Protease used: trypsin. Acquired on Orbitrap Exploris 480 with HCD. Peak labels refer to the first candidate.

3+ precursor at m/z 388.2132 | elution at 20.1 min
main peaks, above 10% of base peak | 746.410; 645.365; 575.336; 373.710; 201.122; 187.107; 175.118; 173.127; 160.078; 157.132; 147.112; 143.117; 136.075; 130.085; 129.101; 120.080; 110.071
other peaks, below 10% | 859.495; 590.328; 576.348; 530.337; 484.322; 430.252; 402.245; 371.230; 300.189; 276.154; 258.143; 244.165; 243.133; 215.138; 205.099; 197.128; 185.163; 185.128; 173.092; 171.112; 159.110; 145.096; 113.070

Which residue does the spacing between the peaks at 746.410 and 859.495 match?
They sit 113.085 apart, and that matches leucine or isoleucine (L/I) (residue mass 113.084).

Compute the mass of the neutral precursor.
1161.618 Da, where the mass equals 3 times (m/z − 1.00728).

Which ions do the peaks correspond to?
y1 175.118, y3 402.245, y4 530.337, y5 645.365, y6 746.410, y6++ 373.710, y7 859.495, y7++ 430.252, a2 205.099

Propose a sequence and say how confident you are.
* MTAITDKLNR 0.99

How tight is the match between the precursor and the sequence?
Compared with the calculated m/z (388.2131), the error amounts to +0.2 ppm.

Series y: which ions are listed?
y1, y3, y4, y5, y6 and y7.